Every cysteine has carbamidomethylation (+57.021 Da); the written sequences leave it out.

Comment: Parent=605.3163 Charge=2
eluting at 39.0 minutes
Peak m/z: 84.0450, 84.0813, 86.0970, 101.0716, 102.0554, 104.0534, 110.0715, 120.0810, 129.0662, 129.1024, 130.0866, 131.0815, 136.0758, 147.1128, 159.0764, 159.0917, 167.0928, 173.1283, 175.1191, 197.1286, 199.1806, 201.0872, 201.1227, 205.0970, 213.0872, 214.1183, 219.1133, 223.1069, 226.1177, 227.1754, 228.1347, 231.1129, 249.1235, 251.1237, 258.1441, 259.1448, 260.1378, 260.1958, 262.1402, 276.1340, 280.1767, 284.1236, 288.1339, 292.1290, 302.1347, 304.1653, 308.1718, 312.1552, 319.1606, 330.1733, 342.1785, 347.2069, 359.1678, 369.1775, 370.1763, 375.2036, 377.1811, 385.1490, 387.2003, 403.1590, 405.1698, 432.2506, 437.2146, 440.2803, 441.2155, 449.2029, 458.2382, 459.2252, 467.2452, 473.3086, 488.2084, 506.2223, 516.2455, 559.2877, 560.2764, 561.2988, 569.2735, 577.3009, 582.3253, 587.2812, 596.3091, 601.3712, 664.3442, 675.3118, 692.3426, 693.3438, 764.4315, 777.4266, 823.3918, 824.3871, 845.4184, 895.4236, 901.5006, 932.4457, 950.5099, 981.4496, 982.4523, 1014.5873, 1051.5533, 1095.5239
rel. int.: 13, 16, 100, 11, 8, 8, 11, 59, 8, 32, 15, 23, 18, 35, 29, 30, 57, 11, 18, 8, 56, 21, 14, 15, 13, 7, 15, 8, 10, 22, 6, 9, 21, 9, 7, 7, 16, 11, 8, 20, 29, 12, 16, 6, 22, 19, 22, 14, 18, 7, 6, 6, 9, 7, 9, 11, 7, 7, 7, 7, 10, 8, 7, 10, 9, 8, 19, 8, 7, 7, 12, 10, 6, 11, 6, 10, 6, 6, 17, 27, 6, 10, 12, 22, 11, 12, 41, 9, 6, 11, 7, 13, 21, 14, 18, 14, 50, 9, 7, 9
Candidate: SATWYQNVIK
Assignment confidence: confident, 99%
Alternatives: n/a
Modified residues: none
Monoisotopic mass: 1208.6190 Da
Mass error: -0.8 ppm
Cleavages seen: 7 of 9
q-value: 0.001
Protein match: beta-glucosidase (PSYICH_LOCUS8469, A0A9P0GAK0)
Species: Psylliodes chrysocephalus
Neutral mass: 1208.618 Da
Residues whose order the peaks leave open: S1-A2, N7-V8
Labelled peaks: 84.0450: imm Q-17, 84.0813: imm K-17, 86.0970: imm L/I, 101.0716: imm Q, 129.1024: y1-18, 130.0866: y1-17, 131.0815: a2, 136.0758: imm Y, 147.1128: y1, 159.0764: b2, 159.0917: imm W, 260.1958: y2, 342.1785: int QNV, 467.2452: y7-17(2+), 473.3086: y4, 596.3091: parent-18(2+), 601.3712: y5, 764.4315: y6, 950.5099: y7, 1051.5533: y8

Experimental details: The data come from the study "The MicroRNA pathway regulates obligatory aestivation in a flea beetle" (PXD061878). Sample from Psylliodes chrysocephalus. Sample details: material: whole body, adult females (pool of 4). Digestion protease: trypsin. The instrument was Q Exactive, and the fragmentation method was HCD.